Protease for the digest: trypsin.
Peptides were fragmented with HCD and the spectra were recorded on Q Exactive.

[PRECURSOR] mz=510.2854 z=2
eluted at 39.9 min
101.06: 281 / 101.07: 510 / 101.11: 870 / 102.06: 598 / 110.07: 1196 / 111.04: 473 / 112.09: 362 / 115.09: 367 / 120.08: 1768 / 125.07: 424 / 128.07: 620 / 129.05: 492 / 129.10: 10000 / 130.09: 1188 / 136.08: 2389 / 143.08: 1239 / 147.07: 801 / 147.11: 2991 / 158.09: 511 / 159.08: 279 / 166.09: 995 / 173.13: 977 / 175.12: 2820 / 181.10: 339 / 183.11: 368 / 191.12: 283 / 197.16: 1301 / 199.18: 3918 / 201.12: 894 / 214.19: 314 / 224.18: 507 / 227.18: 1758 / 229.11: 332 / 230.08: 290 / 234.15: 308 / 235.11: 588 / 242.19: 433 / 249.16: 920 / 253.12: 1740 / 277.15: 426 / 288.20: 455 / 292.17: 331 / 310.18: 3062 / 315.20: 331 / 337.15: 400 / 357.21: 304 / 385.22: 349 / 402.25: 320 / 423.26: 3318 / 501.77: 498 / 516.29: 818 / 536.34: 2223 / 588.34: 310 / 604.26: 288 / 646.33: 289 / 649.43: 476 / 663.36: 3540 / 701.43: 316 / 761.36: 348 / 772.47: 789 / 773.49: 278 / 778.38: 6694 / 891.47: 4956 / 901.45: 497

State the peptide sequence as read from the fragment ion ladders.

With m/z 510.2854 and charge 2+, the precursor has a neutral mass of 1018.556 Da.

The y-ion series, read from the C-terminus, with a start of 19.018 (water plus a proton):
y1 175.12: +156.10 = R
y2 288.20: +113.08 = L/I
y3 402.25: +114.05 = N
y4 516.29: +114.04 = N
y5 663.36: +147.07 = F
y6 778.38: +115.02 = D
y7 891.47: +113.09 = L/I
End of the y ladder to MH+: 128.09 = K

Beginning at a proton (1.007), read the b ions from the N-terminus:
b2 242.19: +241.18 = a gap that could be K + L/I
b3 357.21: +115.02 = D

KLDFNNLR, calculated mass 1018.556 Da, is the peptide that was matched. The steps do not tell L from I, so the letters chosen there are not shown by the ladders.

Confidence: 99%
Peaks accounted for:
* 101.11 = a_1
* 112.09 = imm. R-NH3
* 120.08 = imm. F
* 158.09 = y_1-NH3
* 175.12 = y_1
* 214.19 = a_2
* 224.18 = b_2-H2O
* 242.19 = b_2
* 288.20 = y_2
* 357.21 = b_3
* 385.22 = y_3-NH3
* 402.25 = y_3
* 501.77 = prec-NH3++
* 516.29 = y_4
* 646.33 = y_5-NH3
* 663.36 = y_5
* 761.36 = y_6-NH3
* 778.38 = y_6
* 891.47 = y_7